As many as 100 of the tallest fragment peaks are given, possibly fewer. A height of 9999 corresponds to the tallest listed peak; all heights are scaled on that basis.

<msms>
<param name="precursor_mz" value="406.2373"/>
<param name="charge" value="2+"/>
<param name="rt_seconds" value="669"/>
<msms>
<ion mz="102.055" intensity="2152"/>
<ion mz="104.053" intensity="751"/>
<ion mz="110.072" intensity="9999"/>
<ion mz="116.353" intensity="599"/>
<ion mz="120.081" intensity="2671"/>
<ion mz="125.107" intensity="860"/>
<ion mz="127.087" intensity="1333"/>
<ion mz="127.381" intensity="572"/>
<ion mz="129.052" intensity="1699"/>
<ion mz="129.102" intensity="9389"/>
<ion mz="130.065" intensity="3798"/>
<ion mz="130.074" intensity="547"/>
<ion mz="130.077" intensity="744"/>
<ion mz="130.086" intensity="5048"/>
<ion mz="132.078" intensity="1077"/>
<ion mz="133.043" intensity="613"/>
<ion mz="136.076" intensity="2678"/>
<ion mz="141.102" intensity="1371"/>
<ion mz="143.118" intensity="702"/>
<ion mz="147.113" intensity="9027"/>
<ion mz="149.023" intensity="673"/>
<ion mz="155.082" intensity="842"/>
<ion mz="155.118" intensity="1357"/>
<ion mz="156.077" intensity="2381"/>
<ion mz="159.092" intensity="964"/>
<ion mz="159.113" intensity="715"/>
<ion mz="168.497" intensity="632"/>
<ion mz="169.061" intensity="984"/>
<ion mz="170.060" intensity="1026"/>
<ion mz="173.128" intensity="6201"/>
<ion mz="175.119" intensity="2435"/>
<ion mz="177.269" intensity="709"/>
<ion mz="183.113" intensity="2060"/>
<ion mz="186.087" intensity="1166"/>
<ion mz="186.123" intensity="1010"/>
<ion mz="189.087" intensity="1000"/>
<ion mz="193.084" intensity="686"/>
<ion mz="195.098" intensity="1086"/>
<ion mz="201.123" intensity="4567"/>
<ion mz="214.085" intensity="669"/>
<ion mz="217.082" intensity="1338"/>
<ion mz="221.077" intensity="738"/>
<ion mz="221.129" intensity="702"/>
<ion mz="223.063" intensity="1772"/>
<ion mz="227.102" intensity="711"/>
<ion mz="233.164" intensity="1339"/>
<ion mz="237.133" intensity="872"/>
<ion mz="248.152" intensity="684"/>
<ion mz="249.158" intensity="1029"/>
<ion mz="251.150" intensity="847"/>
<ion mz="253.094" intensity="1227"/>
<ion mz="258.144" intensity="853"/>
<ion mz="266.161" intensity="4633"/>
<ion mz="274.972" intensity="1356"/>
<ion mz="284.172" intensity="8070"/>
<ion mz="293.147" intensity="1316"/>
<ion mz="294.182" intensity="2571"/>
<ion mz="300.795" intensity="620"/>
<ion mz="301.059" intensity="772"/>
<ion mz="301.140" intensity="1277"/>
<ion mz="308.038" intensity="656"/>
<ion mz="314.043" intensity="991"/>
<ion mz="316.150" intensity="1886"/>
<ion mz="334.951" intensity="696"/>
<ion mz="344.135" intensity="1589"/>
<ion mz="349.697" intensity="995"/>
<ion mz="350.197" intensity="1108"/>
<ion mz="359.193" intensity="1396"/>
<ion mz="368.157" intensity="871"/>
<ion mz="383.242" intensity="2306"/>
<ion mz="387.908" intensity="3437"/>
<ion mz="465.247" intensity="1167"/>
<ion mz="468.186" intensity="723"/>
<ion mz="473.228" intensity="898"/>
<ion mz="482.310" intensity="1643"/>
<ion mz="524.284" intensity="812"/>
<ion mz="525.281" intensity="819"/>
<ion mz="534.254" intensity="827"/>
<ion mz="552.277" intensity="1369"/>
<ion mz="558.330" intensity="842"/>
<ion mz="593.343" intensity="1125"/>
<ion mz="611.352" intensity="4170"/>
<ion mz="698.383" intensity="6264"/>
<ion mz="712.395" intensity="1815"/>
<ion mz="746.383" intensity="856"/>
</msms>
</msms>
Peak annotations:
  147.113 y1
  284.172 y2
  383.242 y3
  482.310 y4
  611.352 y5
  698.383 y6
  349.697 y6^2
  201.123 b2
  129.102 y1-H2O
  130.086 y1-NH3
  266.161 y2-H2O
  593.343 y5-H2O
  183.113 b2-H2O
  173.128 a2
  316.150 int(SEV)
  465.247 int(EVVH)
  102.055 imm. E
  110.072 imm. H
Top hit: LSEVVHK, 99%
Mods: none; Formula: C36H62N10O11; Precursor error: +0.1 ppm; Neutral mass: 810.460 Da; Order not shown by the fragments: none

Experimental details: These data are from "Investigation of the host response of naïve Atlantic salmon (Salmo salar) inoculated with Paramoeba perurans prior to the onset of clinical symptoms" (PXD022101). The sample comes from Salmo salar. Recorded for this sample: material: blood serum. Cleaved with trypsin. Note that the data were acquired on Q Exactive with HCD fragmentation.